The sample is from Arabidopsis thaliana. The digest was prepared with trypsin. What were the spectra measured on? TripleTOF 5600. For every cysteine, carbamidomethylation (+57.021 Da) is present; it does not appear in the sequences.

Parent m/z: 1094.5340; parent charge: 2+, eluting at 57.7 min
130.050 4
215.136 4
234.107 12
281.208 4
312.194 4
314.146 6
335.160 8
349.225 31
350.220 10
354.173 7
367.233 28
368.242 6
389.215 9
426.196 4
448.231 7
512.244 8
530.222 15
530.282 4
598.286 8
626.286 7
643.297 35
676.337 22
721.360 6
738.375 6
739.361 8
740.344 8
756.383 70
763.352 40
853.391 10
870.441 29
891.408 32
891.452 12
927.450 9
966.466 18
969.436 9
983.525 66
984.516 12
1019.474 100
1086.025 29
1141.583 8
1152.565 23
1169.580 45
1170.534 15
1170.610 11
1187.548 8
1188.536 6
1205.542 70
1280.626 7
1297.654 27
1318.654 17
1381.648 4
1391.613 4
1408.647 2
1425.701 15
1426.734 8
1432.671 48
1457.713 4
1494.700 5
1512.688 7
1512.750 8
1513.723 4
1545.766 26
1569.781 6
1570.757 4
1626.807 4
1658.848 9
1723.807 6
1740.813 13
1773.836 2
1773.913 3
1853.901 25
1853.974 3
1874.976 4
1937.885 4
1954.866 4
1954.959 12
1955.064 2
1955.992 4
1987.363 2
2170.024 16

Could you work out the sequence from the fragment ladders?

The neutral mass calculated from the precursor m/z 1094.5340 and charge 2+ is 2187.053 Da.

The y-ion series, read from the C-terminus, with a start of 19.018 (water plus a proton):
y2 234.107: +215.089 = maybe N + T, or Q + S; order not shown
y3 335.160: +101.053 = T
y4 448.231: +113.071 = L/I
y(n) 676.337: +228.106 = maybe D + L/I, or E + V, or M + P; order not shown
y(n) 763.352: +87.015 = S
y(n) 891.408: +128.056 = Q
y(n) 1019.474: +128.066 = Q
y(n) 1205.542: +186.068 = W
y(n) 1432.671: +227.129 = maybe A + R, or L/I + N, or Q + V; order not shown
y(n) 1545.766: +113.095 = L/I
y(n) 1658.848: +113.082 = L/I
Intact peptide (MH+) less the final y ion: 529.21 = unidentified residues

b ions: N-terminus first, starting mass one proton (1.007):
b(n) 314.146: +313.139 = unidentified residues
b(n) 530.222: +216.076 = maybe D + T, or E + S; order not shown
b(n) 643.297: +113.075 = L/I
b(n) 756.383: +113.086 = L/I
b(n) 870.441: +114.058 = N
b(n) 983.525: +113.084 = L/I
b(n) 1297.654: +314.129 = maybe Q + W; order not shown
b(n) 1425.701: +128.047 = Q
b(n) 1512.750: +87.049 = S
b(n) 1569.781: +57.031 = G
b(n) 1626.807: +57.026 = G

Given the precursor mass, the b ion at 1626.807 and the y ion at 448.231 break bonds that are 114.03 apart: N

Together the steps give <gap 313.139><gap 216.076>LLNLWQQSGGNLT<gap 215.089>, with each open stretch written as its mass. L stands for leucine or isoleucine, which have the same mass.

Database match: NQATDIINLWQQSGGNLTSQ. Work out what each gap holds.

NQA weighs 313.139, for the gap of 313.139.
TD weighs 216.075, for the gap of 216.076.
SQ weighs 215.091, for the gap of 215.089.
Whole peptide: calculated 2187.056 Da, measured 2187.053.

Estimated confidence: very high
Fragment assignments:
130.05  y1-NH3
215.14  internal-LT
234.11  y2
314.15  b3
335.16  y3
448.23  y4
530.22  b5
626.29  b6-NH3
643.30  b6
676.34  y7
738.38  b7-H2O
739.36  b7-NH3
756.38  b7
763.35  y8
853.39  b8-NH3
870.44  b8
891.41  y9
966.47  b9-NH3
983.53  b9
984.52  b9 isotope
1019.47  y10
1086.03  parent-NH3(2+)
1152.57  b10-NH3
1169.58  b10
1187.55  y11-H2O
1188.54  y11-NH3
1205.54  y11
1280.63  b11-NH3
1297.65  b11
1318.65  y12
1408.65  b12-NH3
1425.70  b12
1432.67  y13
1494.70  b13-H2O
1512.75  b13
1545.77  y14
1569.78  b14
1626.81  b15
1658.85  y15
1723.81  b16-NH3
1740.81  b16
1773.91  y16
1853.90  b17
1874.98  y17
1937.89  b18-NH3
1954.96  b18
1955.99  b18 isotope